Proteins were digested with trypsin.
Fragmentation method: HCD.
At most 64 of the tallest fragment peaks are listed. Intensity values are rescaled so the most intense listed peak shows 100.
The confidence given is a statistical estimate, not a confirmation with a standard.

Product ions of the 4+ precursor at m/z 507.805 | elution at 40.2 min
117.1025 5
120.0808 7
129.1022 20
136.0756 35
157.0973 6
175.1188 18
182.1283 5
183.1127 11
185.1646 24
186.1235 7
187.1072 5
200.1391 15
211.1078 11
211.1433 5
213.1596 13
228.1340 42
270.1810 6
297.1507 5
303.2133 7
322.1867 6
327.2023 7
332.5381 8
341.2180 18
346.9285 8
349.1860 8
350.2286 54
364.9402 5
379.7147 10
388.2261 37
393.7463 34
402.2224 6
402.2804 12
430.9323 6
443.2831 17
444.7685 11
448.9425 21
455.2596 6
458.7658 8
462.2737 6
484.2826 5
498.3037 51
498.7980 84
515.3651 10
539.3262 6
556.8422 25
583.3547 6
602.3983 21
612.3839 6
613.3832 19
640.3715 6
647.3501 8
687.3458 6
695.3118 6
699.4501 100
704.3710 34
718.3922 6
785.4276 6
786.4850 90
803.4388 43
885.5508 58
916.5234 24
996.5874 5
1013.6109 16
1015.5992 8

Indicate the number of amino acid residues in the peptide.
The peptide has 19 residues.

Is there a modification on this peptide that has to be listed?
No, none to report.

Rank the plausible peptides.
YGKLGQGVLVQVSPSLVKR (99%)

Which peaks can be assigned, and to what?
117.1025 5 none
120.0808 7 none
129.1022 20 internal GV-CO
136.0756 35 imm. Y
157.0973 6 internal GV
175.1188 18 y1
182.1283 5 none
183.1127 11 none
185.1646 24 internal VL-CO
186.1235 7 internal GK
187.1072 5 internal VS
200.1391 15 internal VQ-CO
211.1078 11 none
211.1433 5 none
213.1596 13 internal VL
228.1340 42 internal VQ
270.1810 6 internal GVL
297.1507 5 none
303.2133 7 y2
322.1867 6 none
327.2023 7 internal VQV
332.5381 8 none
341.2180 18 internal LVQ
346.9285 8 none
349.1860 8 b3
350.2286 54 y6++
364.9402 5 none
379.7147 10 none
388.2261 37 none
393.7463 34 y7++
402.2224 6 b8++
402.2804 12 y3
430.9323 6 none
443.2831 17 y8++
444.7685 11 none
448.9425 21 none
455.2596 6 none
458.7658 8 b9++
462.2737 6 b4
484.2826 5 none
498.3037 51 y9-H2O++
498.7980 84 y9-NH3++
515.3651 10 y4
539.3262 6 none
556.8422 25 y10++
583.3547 6 none
602.3983 21 y5
612.3839 6 none
613.3832 19 y11++
640.3715 6 none
647.3501 8 b6
687.3458 6 b7-NH3
695.3118 6 none
699.4501 100 y6
704.3710 34 b7
718.3922 6 none
785.4276 6 b8-H2O
786.4850 90 y7
803.4388 43 b8
885.5508 58 y8
916.5234 24 b9
996.5874 5 y9-NH3
1013.6109 16 y9
1015.5992 8 b10